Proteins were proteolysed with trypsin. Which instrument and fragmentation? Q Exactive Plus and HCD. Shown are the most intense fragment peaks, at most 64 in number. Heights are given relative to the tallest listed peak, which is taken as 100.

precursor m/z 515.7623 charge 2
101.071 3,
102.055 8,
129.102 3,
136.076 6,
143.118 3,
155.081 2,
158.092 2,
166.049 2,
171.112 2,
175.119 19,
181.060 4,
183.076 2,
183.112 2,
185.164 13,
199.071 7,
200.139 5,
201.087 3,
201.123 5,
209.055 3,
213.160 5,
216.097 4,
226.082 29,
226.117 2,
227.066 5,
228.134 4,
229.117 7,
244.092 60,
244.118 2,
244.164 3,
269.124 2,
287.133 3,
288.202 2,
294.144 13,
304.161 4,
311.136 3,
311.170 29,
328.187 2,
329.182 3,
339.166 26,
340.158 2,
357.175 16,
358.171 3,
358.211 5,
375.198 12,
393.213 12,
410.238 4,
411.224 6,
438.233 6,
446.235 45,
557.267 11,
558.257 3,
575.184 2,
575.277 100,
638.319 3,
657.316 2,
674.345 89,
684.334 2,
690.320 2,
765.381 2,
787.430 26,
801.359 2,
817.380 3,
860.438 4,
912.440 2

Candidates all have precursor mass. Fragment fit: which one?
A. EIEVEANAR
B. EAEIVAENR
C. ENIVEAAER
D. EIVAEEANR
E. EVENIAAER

Selected: C, ENIVEAAER.

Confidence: 0.99
Fragment annotation:
y1 +R 175.12
y2 +E 304.16
y3 +A 375.20
y4 +A 446.24
y5 +E 575.28
y6 +V 674.35
y7 +I 787.43
b2 +EN 244.09
b3 +I 357.18
y1-NH3 158.09
y2-NH3 287.13
y3-NH3 358.17
y5-H2O 557.27
y6-NH3 657.32
b2-H2O 226.08
b2-NH3 227.07
b3-H2O 339.17
b4-H2O 438.23
b6-H2O 638.32
a1 102.06
a2 216.10
a3 329.18
EA-H2O internal 183.08
IV-CO internal 185.16
NI-CO internal 200.14
EA internal 201.09
VE-CO internal 201.12
IV internal 213.16
NI internal 228.13
VE internal 229.12